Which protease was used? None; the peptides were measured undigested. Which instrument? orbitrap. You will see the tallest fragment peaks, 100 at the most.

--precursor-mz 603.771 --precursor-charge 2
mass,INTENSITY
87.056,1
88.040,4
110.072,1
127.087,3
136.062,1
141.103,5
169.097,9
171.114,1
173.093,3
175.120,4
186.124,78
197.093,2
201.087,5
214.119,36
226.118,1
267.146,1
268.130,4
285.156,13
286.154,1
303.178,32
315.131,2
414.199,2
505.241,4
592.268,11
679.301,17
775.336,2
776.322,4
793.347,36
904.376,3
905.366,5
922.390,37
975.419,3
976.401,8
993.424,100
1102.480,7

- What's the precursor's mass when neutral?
  (m/z − 1.00728) × 2 = 1205.527 Da.

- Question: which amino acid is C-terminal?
  Arginine [R].

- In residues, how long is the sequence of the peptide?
  Residues: 11.

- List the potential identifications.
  {"NVAENSSSDQR": "99%"}

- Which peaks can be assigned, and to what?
  87.056 a1; 88.040 D immonium; 171.114 internal VA; 173.093 internal AE-CO; 175.120 y1; 186.124 a2; 197.093 b2-NH3; 201.087 internal AE; 214.119 b2; 267.146 b3-H2O; 268.130 b3-NH3; 285.156 b3; 286.154 y2-NH3; 303.178 y2; 315.131 internal AEN; 414.199 b4; 505.241 y4; 592.268 y5; 679.301 y6; 775.336 y7-H2O; 776.322 y7-NH3; 793.347 y7; 905.366 y8-NH3; 922.390 y8; 975.419 y9-H2O; 976.401 y9-NH3; 993.424 y9

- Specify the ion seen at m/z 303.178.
  m/z: 303.178 | Ion: y2 | Description: the last 2 residues (QR), charge 1+